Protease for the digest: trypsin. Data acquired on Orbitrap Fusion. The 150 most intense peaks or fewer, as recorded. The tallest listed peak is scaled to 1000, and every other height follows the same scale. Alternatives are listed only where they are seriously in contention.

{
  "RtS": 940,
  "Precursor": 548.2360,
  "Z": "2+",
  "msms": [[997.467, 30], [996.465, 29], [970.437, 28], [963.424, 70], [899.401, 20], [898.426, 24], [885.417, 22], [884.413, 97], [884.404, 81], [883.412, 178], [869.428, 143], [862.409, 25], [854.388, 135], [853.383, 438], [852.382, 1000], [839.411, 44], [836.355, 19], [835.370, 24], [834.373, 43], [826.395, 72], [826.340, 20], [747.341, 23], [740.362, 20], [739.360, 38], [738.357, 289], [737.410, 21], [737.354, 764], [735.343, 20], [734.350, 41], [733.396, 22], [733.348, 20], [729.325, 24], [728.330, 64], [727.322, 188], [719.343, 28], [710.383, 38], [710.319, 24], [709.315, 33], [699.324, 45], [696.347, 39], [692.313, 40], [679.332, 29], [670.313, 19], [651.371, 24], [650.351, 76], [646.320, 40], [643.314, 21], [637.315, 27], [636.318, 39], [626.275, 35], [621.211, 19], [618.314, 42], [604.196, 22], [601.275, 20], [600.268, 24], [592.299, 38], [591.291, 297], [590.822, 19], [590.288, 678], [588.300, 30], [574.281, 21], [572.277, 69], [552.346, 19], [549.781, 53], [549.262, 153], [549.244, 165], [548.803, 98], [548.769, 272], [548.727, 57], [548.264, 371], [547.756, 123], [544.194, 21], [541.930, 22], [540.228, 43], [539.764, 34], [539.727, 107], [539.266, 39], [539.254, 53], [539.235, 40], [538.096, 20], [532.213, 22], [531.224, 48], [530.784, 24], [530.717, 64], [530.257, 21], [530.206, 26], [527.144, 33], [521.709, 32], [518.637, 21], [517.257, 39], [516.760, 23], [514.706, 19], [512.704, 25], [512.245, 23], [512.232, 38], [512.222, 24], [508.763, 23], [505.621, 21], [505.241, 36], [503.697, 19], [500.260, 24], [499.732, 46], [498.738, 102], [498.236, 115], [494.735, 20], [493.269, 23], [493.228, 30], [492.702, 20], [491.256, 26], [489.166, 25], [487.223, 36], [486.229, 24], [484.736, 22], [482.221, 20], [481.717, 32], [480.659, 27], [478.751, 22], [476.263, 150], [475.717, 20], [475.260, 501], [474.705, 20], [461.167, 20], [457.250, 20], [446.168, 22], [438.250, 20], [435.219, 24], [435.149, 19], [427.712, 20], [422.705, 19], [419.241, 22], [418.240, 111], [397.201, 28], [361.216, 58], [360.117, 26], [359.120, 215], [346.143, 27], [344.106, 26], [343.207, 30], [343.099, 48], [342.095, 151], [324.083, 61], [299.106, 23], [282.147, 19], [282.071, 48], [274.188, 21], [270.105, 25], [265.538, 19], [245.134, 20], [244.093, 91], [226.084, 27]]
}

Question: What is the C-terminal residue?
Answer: Arginine [R].

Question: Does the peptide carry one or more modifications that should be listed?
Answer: No, nothing to report.

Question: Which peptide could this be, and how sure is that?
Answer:
* DQDFDGGSVR | 0.99

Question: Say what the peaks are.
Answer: 226.084 b2-H2O | 244.093 b2 | 274.188 y2 | 342.095 b3-NH3 | 343.099 b3-NH3 isotope | 343.207 y3-H2O | 359.120 b3 | 361.216 y3 | 418.240 y4 | 419.241 y4 isotope | 435.149 internal DFDG | 457.250 y5-H2O | 475.260 y5 | 476.263 y5 isotope | 481.717 y9-H2O 2+ | 482.221 y9-H2O 2+ isotope | 489.166 b4-NH3 | 539.235 precursor-H2O 2+ | 539.727 precursor-NH3 2+ | 540.228 precursor-NH3 2+ isotope | 572.277 y6-H2O | 590.288 y6 | 591.291 y6 isotope | 592.299 y6 2nd isotope | 621.211 b5 | 719.343 y7-H2O | 737.354 y7 | 738.357 y7 isotope | 739.360 y7 2nd isotope | 740.362 y7 3rd isotope | 834.373 y8-H2O | 835.370 y8-H2O isotope | 852.382 y8 | 853.383 y8 isotope | 854.388 y8 2nd isotope | 963.424 y9-NH3